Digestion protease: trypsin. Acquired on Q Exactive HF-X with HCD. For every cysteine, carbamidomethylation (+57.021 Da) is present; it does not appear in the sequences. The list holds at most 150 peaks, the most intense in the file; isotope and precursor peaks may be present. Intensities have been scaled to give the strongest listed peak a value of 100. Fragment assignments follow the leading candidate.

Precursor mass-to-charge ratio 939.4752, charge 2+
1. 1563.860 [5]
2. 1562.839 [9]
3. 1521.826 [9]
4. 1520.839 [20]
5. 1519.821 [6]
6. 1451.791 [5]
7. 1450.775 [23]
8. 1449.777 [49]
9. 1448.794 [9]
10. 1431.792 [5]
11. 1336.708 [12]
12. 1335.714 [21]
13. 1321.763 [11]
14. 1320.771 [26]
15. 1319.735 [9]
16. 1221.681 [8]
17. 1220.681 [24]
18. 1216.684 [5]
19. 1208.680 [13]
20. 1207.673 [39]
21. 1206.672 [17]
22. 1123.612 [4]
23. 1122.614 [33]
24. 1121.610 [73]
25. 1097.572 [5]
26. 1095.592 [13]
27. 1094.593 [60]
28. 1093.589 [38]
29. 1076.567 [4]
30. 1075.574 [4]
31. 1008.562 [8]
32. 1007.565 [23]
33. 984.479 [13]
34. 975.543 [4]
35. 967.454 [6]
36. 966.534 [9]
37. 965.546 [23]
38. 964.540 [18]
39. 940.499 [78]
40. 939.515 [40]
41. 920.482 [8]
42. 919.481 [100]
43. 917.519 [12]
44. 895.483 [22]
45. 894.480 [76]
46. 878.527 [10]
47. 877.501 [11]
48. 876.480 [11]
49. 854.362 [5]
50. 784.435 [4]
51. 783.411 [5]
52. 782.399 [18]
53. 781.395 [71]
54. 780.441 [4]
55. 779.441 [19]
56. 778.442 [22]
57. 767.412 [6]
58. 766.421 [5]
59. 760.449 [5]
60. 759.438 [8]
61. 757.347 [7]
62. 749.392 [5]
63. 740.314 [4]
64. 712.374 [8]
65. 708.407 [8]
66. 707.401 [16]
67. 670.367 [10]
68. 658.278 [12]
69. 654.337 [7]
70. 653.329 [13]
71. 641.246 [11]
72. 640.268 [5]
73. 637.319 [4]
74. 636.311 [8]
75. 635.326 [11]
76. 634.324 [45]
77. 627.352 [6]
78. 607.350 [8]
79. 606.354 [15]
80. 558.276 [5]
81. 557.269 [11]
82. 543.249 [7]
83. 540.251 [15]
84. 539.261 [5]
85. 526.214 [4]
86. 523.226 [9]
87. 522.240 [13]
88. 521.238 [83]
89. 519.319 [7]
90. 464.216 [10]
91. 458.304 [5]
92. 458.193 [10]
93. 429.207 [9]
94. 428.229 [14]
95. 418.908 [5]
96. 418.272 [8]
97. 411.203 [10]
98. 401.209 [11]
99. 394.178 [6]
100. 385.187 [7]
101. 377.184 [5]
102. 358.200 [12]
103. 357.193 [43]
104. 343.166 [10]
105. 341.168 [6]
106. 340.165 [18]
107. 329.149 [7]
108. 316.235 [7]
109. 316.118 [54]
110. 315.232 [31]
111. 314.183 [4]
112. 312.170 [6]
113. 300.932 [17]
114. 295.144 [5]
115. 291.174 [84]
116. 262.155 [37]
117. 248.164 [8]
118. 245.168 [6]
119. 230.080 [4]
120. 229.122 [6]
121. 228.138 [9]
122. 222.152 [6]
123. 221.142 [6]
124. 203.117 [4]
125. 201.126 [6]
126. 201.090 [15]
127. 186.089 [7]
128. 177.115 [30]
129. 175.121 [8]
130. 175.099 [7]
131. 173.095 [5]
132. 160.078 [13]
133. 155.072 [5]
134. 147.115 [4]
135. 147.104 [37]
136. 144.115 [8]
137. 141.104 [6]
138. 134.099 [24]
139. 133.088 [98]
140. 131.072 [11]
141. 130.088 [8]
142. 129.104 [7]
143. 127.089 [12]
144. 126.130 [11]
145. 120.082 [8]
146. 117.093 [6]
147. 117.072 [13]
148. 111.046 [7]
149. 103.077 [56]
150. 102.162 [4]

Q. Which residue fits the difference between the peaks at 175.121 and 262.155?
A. Subtraction gives 87.034, which matches the residue mass of serine (S) (87.032).

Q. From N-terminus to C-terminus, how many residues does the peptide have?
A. Its length is 17 residues.

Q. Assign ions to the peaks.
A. 521.238 y5; 894.480 y8; 1121.610 y10; 781.395 y7; 316.118 b3; 634.324 y6; 262.155 y2; 1122.614 y10 iso1; 1220.681 y11; 1007.565 y9; 895.483 y8 iso1; 1335.714 y12; 782.399 y7 iso1; 201.090 b2; 984.479 b9; 522.240 y5 iso1; 1336.708 y12 iso1; 658.278 b6; 641.246 b6-NH3; 401.209 a4; 635.326 y6 iso1; 458.193 int(DLND); 464.216 y4; 343.166 int(DLN); 1562.839 y14; 429.207 b4; 1008.562 y9 iso1; 1221.681 y11 iso1; 175.121 y1; 120.082 imm(F); 757.347 b7; 329.149 int(NDV); 543.249 b5; 967.454 b9-NH3; 173.095 a2; 640.268 b6-H2O; 377.184 y3; 1097.572 b10; 854.362 b8-NH3; 740.314 b7-NH3; 1123.612 y10 iso2

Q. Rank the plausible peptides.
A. AEDLNDVNILFIGSDSR, near certain

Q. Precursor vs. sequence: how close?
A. m/z calculated: 939.4656. Resulting error: +10.2 ppm.